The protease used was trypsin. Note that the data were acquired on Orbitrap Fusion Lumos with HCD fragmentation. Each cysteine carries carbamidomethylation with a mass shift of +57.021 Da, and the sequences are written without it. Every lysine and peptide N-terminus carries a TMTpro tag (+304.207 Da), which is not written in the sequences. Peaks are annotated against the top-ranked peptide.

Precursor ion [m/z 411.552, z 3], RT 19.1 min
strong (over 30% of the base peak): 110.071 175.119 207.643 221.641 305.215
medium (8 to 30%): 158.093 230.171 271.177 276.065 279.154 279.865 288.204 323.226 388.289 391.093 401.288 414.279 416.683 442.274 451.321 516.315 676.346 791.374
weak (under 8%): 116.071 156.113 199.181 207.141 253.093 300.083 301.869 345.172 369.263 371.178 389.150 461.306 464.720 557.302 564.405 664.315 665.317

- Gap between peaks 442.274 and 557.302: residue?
  The spacing of 115.028 matches aspartate (D), whose residue mass is 115.027.

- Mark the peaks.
  - y1 +R, 175.119
- y2 +L, 288.204
- y3 +L, 401.288
- y4 +D, 516.315
- y5 +C, 676.346
- y6 +D, 791.374
- b1 +H, 442.274
- b1++, 221.641
- b2 +D, 557.302
- b2++, 279.154
- b4++ +CD, 416.683
- y1-NH3, 158.093
- y2-NH3, 271.177
- a1, 414.279
- internal DC, 276.065
- internal CDL, 389.150
- internal DCD, 391.093
- Imm-H, 110.071
- whole tag, 305.215

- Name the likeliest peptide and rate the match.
  HDCDLLR [firm, 99%]

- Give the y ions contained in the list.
  y1, y2, y3, y4, y5 and y6.